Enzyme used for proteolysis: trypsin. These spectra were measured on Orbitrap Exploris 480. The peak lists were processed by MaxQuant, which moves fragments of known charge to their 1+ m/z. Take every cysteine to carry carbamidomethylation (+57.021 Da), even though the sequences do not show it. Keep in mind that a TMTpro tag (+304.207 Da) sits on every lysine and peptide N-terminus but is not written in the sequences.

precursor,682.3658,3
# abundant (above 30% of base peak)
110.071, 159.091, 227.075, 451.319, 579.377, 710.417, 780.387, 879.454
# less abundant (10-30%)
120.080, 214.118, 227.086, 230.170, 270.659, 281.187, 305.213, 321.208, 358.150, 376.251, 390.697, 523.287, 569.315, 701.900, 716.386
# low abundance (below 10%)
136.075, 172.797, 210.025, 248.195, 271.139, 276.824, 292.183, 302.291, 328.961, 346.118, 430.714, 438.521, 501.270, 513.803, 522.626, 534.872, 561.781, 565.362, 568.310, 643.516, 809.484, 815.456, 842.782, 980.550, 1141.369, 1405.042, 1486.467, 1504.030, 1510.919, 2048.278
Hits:
#1 AM[+15.9949]QEVWGNVMQK (high, 99%)
Elemental formula: C77[13C]14H147N19[15N]4O25S2; Calculated mass: 2044.0731 Da; Precursor neutral mass: 2044.076 Da; Stretches of unproven order: Q3-E4, G7-N8
Labelled peaks:
immonium W 159.091
internal-NV 214.118
internal-GNV 271.139
whole tag 305.213
internal-WGN 358.150
b1 376.251
y1 451.319
b2 523.287
y2 579.377
y3 710.417
b4-CH4SO 716.386
b4 780.387
y4 809.484
b5-CH4SO 815.456
b5 879.454
y6 980.550